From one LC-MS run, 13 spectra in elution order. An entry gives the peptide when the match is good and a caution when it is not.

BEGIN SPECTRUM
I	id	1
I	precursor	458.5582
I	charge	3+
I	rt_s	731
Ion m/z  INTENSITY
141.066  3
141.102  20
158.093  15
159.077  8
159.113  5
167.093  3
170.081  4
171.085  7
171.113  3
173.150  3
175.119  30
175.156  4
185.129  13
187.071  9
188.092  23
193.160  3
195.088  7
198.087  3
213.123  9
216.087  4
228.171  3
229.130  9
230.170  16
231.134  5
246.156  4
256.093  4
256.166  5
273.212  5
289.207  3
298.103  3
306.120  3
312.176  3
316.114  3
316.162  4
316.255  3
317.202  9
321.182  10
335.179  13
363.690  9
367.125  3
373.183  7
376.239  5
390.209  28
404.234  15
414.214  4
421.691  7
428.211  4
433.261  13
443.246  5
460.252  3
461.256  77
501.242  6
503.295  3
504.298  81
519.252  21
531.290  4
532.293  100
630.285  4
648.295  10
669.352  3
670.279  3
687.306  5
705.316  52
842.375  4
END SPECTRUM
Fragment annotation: 175.119 = y1, 246.156 = y2, 390.209 = y4, 519.252 = y5, 648.295 = y6, 705.316 = y7, 842.375 = y8, 421.691 = y8++, 317.202 = b1, 404.234 = b2, 461.256 = b3, 532.293 = b4, 669.352 = b5, 335.179 = b5++, 363.690 = b6++, 428.211 = b7++, 158.093 = y1-NH3, 229.130 = y2-NH3, 316.162 = y3-NH3, 373.183 = y4-NH3, 501.242 = y5-H2O, 630.285 = y6-H2O, 687.306 = y7-H2O, 443.246 = b3-H2O, 289.207 = a1, 376.239 = a2, 433.261 = a3, 504.298 = a4, 141.066 = internal SA-H2O, 159.077 = internal SA, 167.093 = internal HG-CO, 187.071 = internal GE, 195.088 = internal HG, 298.103 = internal GEE-H2O, 316.114 = internal GEE, 230.170 = cleaved tag
Candidate peptides: {"(tmt)-SSGAHGEEGSAR": "very strong"}

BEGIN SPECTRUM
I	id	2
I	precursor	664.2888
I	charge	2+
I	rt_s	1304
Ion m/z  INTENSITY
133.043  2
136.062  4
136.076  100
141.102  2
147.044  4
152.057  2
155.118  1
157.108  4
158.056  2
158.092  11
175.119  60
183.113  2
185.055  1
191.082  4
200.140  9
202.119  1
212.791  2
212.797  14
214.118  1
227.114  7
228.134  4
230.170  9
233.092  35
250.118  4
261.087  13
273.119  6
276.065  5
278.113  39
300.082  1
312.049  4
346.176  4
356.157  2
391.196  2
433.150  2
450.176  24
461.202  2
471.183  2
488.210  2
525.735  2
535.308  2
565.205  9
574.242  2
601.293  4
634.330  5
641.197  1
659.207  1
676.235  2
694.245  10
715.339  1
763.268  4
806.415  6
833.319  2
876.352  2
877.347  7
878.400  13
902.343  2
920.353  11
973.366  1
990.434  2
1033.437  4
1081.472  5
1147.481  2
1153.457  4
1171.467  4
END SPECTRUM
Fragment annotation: 175.119 = y1, 450.176 = y3, 565.205 = y4, 694.245 = y5, 525.735 = y8++, 278.113 = b2, 391.196 = b3, 634.330 = b5, 878.400 = b7, 1153.457 = b9, 157.108 = y1-H2O, 158.092 = y1-NH3, 273.119 = y2-NH3, 433.150 = y3-NH3, 676.235 = y5-H2O, 833.319 = y6-NH3, 920.353 = y7-NH3, 1033.437 = y8-NH3, 1147.481 = y9-NH3, 574.242 = y9-NH3++, 261.087 = b2-NH3, 461.202 = b4-NH3, 250.118 = a2, 200.140 = internal NI-CO, 228.134 = internal NI, 276.065 = internal DC(cam), 488.210 = internal SRED, 133.043 = imm. C(cam), 136.076 = imm. Y
Candidate peptides: {"YNISREDC(cam)DR": "very strong"}

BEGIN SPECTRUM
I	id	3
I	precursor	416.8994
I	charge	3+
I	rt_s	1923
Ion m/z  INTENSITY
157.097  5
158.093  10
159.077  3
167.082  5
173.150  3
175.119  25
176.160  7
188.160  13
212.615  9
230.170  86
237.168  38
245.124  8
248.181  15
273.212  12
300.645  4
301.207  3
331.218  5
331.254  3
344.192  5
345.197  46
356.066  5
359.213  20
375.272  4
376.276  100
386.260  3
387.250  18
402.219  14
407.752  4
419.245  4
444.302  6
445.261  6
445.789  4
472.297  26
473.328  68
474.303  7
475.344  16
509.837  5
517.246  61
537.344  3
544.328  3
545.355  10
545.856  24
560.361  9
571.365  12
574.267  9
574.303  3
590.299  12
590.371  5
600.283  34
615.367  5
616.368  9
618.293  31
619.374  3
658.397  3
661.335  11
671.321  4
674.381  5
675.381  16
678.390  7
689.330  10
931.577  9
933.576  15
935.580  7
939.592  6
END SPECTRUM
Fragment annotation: 376.276 = y1, 473.328 = y2, 237.168 = y2++, 560.361 = y3, 345.197 = b1, 402.219 = b2, 517.246 = b3, 618.293 = b4, 689.330 = b5, 600.283 = b4-H2O, 671.321 = b5-H2O, 590.299 = a4, 661.335 = a5, 159.077 = internal AS, 230.170 = cleaved tag
Candidate peptides: {"(tmt)-N(deam)GDTASPK(tmt)": "very strong"}

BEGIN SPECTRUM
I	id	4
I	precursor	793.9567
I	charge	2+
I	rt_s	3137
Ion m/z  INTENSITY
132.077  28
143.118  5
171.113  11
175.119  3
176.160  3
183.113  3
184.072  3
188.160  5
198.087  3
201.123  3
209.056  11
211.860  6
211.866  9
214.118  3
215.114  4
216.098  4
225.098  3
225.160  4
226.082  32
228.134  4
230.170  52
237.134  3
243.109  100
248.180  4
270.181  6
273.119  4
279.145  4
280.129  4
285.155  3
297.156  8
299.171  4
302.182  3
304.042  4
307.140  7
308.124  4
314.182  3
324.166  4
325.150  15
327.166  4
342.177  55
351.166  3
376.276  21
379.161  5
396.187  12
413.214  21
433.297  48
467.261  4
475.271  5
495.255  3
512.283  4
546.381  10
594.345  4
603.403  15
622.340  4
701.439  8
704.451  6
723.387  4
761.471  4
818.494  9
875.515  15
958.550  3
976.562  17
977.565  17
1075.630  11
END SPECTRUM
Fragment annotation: 376.276 = y1, 433.297 = y2, 546.381 = y3, 603.403 = y4, 704.451 = y5, 761.471 = y6, 818.494 = y7, 875.515 = y8, 976.562 = y9, 1075.630 = y10, 243.109 = b2, 342.177 = b3, 413.214 = b4, 512.283 = b5, 958.550 = y9-H2O, 225.098 = b2-H2O, 226.082 = b2-NH3, 324.166 = b3-H2O, 325.150 = b3-NH3, 396.187 = b4-NH3, 495.255 = b5-NH3, 215.114 = a2, 314.182 = a3, 143.118 = internal VA-CO, 171.113 = internal VA, 183.113 = internal VT-H2O, 198.087 = internal TGG-H2O, 201.123 = internal VT, 216.098 = internal TGG, 228.134 = internal QV, 270.181 = internal VAV, 273.119 = internal TGGG, 299.171 = internal QVA, 230.170 = cleaved tag, 977.565 = y9 iso1
Candidate peptides: {"NQVAVVTGGGTGIGK(tmt)": "very strong"}

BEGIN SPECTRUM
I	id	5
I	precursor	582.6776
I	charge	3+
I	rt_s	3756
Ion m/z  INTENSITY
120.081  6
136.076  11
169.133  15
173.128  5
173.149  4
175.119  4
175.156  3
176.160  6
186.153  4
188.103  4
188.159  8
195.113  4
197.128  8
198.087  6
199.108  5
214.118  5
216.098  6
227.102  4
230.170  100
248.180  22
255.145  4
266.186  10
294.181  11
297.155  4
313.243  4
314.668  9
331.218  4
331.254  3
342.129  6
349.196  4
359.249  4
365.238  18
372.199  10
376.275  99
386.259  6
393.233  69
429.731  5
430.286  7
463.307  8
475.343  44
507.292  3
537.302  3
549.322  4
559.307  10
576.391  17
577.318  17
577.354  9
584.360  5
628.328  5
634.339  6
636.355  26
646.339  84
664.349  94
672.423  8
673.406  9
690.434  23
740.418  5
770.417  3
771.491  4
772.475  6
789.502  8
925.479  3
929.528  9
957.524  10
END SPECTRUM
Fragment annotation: 376.275 = y1, 475.343 = y2, 576.391 = y3, 690.434 = y4, 789.502 = y5, 393.233 = b1, 577.318 = b3, 664.349 = b4, 957.524 = b7, 359.249 = y1-NH3, 672.423 = y4-H2O, 673.406 = y4-NH3, 771.491 = y5-H2O, 772.475 = y5-NH3, 559.307 = b3-H2O, 646.339 = b4-H2O, 365.238 = a1, 549.322 = a3, 636.355 = a4, 929.528 = a7, 169.133 = internal PV-CO, 188.103 = internal NT-CO, 195.113 = internal PP, 197.128 = internal PV, 198.087 = internal NT-H2O, 214.118 = internal VN, 216.098 = internal NT, 294.181 = internal PPV, 507.292 = internal PPVVN, 136.076 = imm. Y, 230.170 = cleaved tag
Candidate peptides: {"(tmt)-YPSSPPVVNTVK(tmt)": "very strong"}

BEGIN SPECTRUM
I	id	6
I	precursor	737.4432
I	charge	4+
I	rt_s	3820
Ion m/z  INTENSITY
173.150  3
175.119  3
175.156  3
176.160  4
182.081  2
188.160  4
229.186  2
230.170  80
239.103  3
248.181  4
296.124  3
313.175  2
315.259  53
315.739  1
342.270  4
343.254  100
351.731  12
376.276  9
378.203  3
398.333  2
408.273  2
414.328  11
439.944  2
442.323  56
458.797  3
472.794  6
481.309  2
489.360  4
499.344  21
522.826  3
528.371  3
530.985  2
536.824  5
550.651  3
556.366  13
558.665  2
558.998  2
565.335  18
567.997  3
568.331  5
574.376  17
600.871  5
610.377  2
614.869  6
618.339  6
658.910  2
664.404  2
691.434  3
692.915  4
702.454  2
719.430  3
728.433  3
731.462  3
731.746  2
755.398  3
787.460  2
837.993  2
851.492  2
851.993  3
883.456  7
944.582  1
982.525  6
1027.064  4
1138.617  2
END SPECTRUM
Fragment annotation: 376.276 = y1, 489.360 = y2, 731.462 = y4, 658.910 = b5++, 787.460 = b7++, 851.492 = b8++, 567.997 = b8+++, 230.170 = cleaved tag, 568.331 = b8+++ iso1, 851.993 = b8++ iso1
Candidate peptides: {"(tmt)-QK(tmt)EK(tmt)DEQQLQGTINQLK(tmt) via the M+2 peak": "moderate"}

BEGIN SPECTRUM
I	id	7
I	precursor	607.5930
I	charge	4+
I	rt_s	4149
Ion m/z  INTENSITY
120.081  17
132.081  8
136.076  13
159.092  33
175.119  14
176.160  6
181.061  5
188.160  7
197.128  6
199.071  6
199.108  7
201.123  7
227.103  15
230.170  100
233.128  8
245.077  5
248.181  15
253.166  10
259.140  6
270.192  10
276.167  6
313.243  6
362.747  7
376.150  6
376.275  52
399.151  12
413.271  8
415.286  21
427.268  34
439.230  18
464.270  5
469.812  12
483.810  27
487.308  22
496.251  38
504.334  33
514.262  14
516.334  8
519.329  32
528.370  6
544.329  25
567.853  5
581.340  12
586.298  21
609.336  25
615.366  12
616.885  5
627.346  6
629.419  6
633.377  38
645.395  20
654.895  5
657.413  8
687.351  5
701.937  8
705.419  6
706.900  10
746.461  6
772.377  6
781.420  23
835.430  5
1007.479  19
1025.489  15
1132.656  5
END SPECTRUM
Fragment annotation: 376.275 = y1, 504.334 = y2, 633.377 = y3, 746.461 = y4, 616.885 = y6++, 645.395 = y7++, 701.937 = y8++, 245.077 = b2, 514.262 = b4, 627.346 = b5, 1025.489 = b9, 487.308 = y2-NH3, 615.366 = y3-H2O, 496.251 = b4-H2O, 609.336 = b5-H2O, 835.430 = b7-H2O, 1007.479 = b9-H2O, 399.151 = internal PEGD, 528.370 = internal LGK(tmt), 544.329 = internal GK(tmt)E, 657.413 = internal LGK(tmt)E, 230.170 = cleaved tag
Candidate peptides: {"EDLRLPEGDLGK(tmt)EIEQK(tmt)": "very strong"}

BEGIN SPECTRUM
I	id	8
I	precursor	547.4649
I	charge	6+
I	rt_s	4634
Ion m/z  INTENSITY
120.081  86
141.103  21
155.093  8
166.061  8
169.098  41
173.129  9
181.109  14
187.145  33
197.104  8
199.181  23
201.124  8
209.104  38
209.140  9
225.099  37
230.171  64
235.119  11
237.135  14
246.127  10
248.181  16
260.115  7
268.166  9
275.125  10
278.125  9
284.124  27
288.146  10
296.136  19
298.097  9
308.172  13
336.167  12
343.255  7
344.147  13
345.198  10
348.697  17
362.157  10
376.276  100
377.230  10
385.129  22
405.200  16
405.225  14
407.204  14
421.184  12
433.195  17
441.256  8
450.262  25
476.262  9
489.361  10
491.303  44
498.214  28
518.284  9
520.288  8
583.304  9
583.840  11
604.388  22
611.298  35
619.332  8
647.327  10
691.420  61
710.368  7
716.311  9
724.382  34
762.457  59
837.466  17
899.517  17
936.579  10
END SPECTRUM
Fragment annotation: 376.276 = y1, 491.303 = y2, 604.388 = y3, 691.420 = y4, 762.457 = y5, 899.517 = y6, 450.262 = y6++, 583.840 = y9++, 611.298 = b5, 724.382 = b6, 837.466 = b7, 441.256 = y6-H2O++, 199.181 = a2, 583.304 = a5, 141.103 = internal PA-CO, 169.098 = internal PA, 173.129 = internal LS-CO, 181.109 = internal HA-CO, 197.104 = internal SH-CO, 201.124 = internal LS, 209.104 = internal HA, 209.140 = internal VH-CO, 225.099 = internal SH, 235.119 = internal HP, 237.135 = internal VH, 268.166 = internal PAV, 275.125 = internal HH, 278.125 = internal ASH-H2O, 284.124 = internal PAD, 296.136 = internal ASH, 298.097 = internal HC(cam), 308.172 = internal AVH, 344.147 = internal SHH-H2O, 362.157 = internal SHH, 385.129 = internal SHC(cam), 405.225 = internal PAVH, 421.184 = internal HPAD, 433.195 = internal ASHH, 476.262 = internal PAVHA, 498.214 = internal LSHC(cam), 120.081 = imm. F, 230.171 = cleaved tag
Candidate peptides: {"LLSHC(cam)LLVTLASHHPADFTPAVHASLDK(tmt)": "strong"}

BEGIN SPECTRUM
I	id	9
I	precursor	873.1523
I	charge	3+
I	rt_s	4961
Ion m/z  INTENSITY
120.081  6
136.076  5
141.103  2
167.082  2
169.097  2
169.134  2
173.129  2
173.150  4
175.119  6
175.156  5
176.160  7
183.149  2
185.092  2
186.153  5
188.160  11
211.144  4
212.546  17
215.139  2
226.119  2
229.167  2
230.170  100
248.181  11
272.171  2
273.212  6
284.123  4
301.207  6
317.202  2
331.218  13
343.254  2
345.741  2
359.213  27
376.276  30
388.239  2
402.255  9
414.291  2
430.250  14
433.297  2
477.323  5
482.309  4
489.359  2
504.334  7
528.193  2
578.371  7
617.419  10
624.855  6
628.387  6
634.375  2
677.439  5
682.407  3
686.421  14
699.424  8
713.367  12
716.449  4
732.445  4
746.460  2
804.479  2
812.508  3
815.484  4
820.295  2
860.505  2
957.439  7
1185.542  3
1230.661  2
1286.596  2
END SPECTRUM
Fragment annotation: 376.276 = y1, 504.334 = y2, 617.419 = y3, 732.445 = y4, 860.505 = y5, 716.449 = y8++, 359.213 = b1, 430.250 = b2, 713.367 = b5, 957.439 = b7, 1185.542 = b9, 1286.596 = b10, 331.218 = a1, 402.255 = a2, 284.123 = internal PAD, 528.193 = internal PADED, 230.170 = cleaved tag
Candidate peptides: {"(tmt)-EAPADEDIDTLK(tmt)QDLQK(tmt) via the M+1 peak": "very strong"}

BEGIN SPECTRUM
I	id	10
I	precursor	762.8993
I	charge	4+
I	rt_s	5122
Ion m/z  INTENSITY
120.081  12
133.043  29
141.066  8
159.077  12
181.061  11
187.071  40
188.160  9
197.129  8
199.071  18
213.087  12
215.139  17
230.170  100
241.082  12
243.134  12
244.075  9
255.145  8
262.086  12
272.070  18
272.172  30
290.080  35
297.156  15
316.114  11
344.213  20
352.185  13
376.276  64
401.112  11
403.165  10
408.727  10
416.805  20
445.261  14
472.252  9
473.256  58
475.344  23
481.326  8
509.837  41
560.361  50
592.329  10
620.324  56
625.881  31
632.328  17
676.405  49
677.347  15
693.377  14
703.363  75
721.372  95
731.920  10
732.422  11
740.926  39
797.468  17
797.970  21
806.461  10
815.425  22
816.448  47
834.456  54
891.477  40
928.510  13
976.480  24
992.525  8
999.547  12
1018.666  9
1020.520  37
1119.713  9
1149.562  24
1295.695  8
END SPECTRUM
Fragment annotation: 376.276 = y1, 475.344 = y2, 416.805 = y3++, 481.326 = y4++, 1018.666 = y5, 509.837 = y5++, 1119.713 = y6, 560.361 = y6++, 344.213 = b1, 473.256 = b2, 620.324 = b3, 721.372 = b4, 834.456 = b5, 891.477 = b6, 1020.520 = b7, 1149.562 = b8, 703.363 = b4-H2O, 816.448 = b5-H2O, 445.261 = a2, 592.329 = a3, 693.377 = a4, 806.461 = a5, 992.525 = a7, 141.066 = internal TG-H2O, 159.077 = internal TG, 187.071 = internal GE, 197.129 = internal TL-H2O, 215.139 = internal TL, 243.134 = internal EL, 262.086 = internal EC(cam)-CO, 272.070 = internal EC(cam)-H2O, 290.080 = internal EC(cam), 316.114 = internal GEE, 403.165 = internal C(cam)EL, 120.081 = imm. F, 133.043 = imm. C(cam), 230.170 = cleaved tag
Candidate peptides: {"(tmt)-NEFTLGEEC(cam)ELETM(ox)TGEK(tmt)VK(tmt) via the M+1 peak": "strong"}

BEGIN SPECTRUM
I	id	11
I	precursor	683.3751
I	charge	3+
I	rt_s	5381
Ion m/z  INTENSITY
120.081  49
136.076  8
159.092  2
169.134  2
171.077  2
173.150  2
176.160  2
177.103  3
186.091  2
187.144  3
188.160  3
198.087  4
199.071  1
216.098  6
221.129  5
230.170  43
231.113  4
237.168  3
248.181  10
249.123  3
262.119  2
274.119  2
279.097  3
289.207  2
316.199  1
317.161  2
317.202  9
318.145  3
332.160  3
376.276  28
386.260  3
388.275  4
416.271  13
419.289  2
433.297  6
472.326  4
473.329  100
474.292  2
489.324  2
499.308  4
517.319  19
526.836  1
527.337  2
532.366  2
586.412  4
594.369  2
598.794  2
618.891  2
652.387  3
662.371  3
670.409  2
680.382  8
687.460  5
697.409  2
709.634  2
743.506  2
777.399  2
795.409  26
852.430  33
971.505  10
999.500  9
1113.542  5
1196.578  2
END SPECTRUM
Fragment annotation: 376.276 = y1, 473.329 = y2, 237.168 = y2++, 586.412 = y3, 687.460 = y4, 317.202 = b1, 416.271 = b2, 517.319 = b3, 680.382 = b4, 795.409 = b5, 852.430 = b6, 999.500 = b7, 1113.542 = b8, 499.308 = b3-H2O, 662.371 = b4-H2O, 777.399 = b5-H2O, 1196.578 = b9-H2O, 289.207 = a1, 388.275 = a2, 489.324 = a3, 652.387 = a4, 971.505 = a7, 198.087 = internal NT-H2O, 216.098 = internal NT, 221.129 = internal TF-CO, 231.113 = internal TF-H2O, 249.123 = internal TF, 262.119 = internal FN, 279.097 = internal YD, 120.081 = imm. F, 136.076 = imm. Y, 230.170 = cleaved tag
Candidate peptides: {"(tmt)-SVTYDGFNTFTIPK(tmt)": "very strong"}

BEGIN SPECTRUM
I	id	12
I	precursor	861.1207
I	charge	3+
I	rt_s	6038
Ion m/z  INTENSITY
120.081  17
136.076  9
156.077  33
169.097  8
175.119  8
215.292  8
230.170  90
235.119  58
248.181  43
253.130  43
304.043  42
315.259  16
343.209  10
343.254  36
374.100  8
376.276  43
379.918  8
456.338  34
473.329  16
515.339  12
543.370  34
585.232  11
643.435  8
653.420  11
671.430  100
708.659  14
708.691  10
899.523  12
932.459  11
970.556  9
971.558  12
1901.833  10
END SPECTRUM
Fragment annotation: 156.077 = y1, 253.130 = y2, 343.254 = b1, 456.338 = b2, 543.370 = b3, 671.430 = b4, 899.523 = b6, 970.556 = b7, 235.119 = y2-H2O, 653.420 = b4-H2O, 315.259 = a1, 643.435 = a4, 585.232 = internal PC(cam)TEP, 120.081 = imm. F, 230.170 = cleaved tag, 971.558 = b7 iso1
Candidate peptides: {"(tmt)-LLSQPMALP(ox)PC(cam)TEPTFQGLPH via the M+2 peak": "very weak", "(tmt)-LLSQPMALPP(ox)C(cam)TEPTFQGLPH via the M+2 peak": "very weak", "(tmt)-LLSQPMALPPC(cam)TEP(ox)TFQGLPH via the M+2 peak": "very weak"}
The peaks do not settle the modification site.

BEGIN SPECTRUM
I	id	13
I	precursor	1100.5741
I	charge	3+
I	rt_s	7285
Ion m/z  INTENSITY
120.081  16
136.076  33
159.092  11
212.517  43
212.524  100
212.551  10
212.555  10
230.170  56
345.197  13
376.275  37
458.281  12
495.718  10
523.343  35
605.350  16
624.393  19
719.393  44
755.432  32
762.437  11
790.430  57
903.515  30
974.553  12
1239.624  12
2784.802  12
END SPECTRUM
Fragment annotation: 376.275 = y1, 523.343 = y2, 624.393 = y3, 755.432 = y4, 345.197 = b1, 458.281 = b2, 605.350 = b3, 719.393 = b4, 790.430 = b5, 903.515 = b6, 974.553 = b7, 762.437 = a5, 120.081 = imm. F, 136.076 = imm. Y, 159.092 = imm. W, 230.170 = cleaved tag
Candidate peptides: {"(tmt)-DLFNAIANGNYPSWTFYIQVMTFK(tmt) via the M+1 peak": "moderate", "(tmt)-DLFNAIAN(deam)GNYPSWTFYIQVMTFK(tmt)": "very weak"}
Either deamidation, or the instrument picked a heavier isotope.

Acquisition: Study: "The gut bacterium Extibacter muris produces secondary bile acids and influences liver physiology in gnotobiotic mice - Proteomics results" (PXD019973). Source species: Mus musculus. Liver lysed in urea/CHAPS buffer, desalted, TMT-10-plex labelled; nano-UPLC (C18, 150 min gradient) on Q Exactive HF; search against mouse UniProt in ProteomeDiscoverer 2.2. Recorded for this sample: material: liver. Digestion was done with trypsin. MS instrument: Q Exactive HF.